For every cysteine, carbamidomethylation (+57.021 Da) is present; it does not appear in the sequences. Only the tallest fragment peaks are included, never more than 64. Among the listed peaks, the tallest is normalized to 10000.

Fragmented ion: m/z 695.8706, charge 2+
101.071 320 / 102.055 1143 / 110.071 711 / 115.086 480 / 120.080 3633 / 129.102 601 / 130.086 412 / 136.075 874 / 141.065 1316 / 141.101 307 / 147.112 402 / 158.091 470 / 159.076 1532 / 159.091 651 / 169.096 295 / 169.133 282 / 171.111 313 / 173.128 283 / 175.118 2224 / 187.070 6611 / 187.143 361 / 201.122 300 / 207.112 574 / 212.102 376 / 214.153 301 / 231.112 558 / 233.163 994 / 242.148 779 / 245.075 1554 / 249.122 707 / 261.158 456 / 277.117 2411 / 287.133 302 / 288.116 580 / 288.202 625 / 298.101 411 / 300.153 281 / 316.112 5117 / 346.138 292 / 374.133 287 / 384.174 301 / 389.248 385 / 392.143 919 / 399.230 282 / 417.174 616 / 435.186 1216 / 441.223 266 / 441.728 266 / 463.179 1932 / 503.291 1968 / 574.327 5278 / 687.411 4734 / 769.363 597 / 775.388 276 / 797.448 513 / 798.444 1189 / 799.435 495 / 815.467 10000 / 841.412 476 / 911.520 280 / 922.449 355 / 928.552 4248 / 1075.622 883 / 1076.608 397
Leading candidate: ADEFIQLANTLR
Estimated confidence: confident
PTMs: none
Elemental formula: C61H99N17O20
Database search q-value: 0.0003
Order taken from the database: A1-D2
Fragment ions: y1 (175.118) | y2 (288.202) | y3 (389.248) | y4 (503.291) | y5 (574.327) | y6 (687.411) | y7 (815.467) | y8 (928.552) | y9 (1075.622) | b2 (187.070) | b3 (316.112) | b4 (463.179) | y1-NH3 (158.091) | y7-NH3 (798.444) | y7-H2O++ (399.230) | y8-NH3 (911.520) | b3-H2O (298.101) | a2 (159.076) | a3 (288.116) | a4 (435.186) | IQ-CO internal (214.153) | FI-CO internal (233.163) | IQ internal (242.148) | DE internal (245.075) | EF-CO internal (249.122) | FI internal (261.158) | EF internal (277.117) | ANT internal (287.133) | DEF-H2O internal (374.133) | DEF internal (392.143) | immonium Q (101.071) | immonium E (102.055) | immonium F (120.080)

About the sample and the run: Digestion of the proteins employed trypsin. Spectra from Q Exactive. Processing: isotope clusters collapsed and converted to charge 1; other peaks left as measured.